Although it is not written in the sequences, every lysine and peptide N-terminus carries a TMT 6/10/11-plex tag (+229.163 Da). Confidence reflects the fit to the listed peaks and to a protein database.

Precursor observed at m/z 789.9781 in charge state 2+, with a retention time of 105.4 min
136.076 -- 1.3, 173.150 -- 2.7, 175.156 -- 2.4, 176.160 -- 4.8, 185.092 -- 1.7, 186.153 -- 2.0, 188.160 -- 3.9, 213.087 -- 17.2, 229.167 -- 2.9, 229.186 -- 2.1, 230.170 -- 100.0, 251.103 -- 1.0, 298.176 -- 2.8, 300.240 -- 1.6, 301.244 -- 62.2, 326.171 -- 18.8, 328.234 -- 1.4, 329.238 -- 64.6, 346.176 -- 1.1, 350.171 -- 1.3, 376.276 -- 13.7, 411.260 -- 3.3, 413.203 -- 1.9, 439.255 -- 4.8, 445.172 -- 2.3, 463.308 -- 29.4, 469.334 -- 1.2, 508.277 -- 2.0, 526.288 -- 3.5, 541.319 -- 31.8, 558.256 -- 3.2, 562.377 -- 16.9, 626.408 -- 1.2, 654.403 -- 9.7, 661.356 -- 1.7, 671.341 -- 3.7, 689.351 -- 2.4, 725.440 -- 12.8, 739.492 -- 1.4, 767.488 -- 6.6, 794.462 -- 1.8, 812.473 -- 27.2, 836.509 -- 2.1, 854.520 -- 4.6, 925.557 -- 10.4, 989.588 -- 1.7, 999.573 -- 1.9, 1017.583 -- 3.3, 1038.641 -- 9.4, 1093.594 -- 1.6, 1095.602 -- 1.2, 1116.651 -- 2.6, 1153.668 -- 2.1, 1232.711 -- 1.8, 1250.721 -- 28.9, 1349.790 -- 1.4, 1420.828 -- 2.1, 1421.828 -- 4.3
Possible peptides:
1. VPDIISYVSK | very strong
Modified residues: only the fixed ones | Molecular formula: C68[13C]8H125N13[15N]2O20 | Share of listed intensity explained: 90% | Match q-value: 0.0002 | Observed mass: 1577.942 Da | Order not fixed by the main ion series: none
Assignments: 376.276 -> y1 +K; 463.308 -> y2 +S; 562.377 -> y3 +V; 725.440 -> y4 +Y; 812.473 -> y5 +S; 925.557 -> y6 +I; 1038.641 -> y7 +I; 1153.668 -> y8 +D; 1250.721 -> y9 +P; 329.238 -> b1 +V; 541.319 -> b3 +PD; 654.403 -> b4 +I; 767.488 -> b5 +I; 854.520 -> b6 +S; 1017.583 -> b7 +Y; 1116.651 -> b8 +V; 794.462 -> y5-H2O; 1232.711 -> y9-H2O; 836.509 -> b6-H2O; 999.573 -> b7-H2O; 301.244 -> a1; 626.408 -> a4; 739.492 -> a5; 989.588 -> a7; 185.092 -> int(PD-CO); 213.087 -> int(PD); 251.103 -> int(SY); 326.171 -> int(PDI); 350.171 -> int(SYV); 439.255 -> int(PDII); 526.288 -> int(PDIIS); 689.351 -> int(PDIISY); 136.076 -> imm. Y; 230.170 -> whole tag

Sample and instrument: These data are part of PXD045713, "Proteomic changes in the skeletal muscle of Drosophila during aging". Sample from Drosophila melanogaster. Proteolysis: trypsin. MS2 spectra: HCD, acquired on Orbitrap Fusion.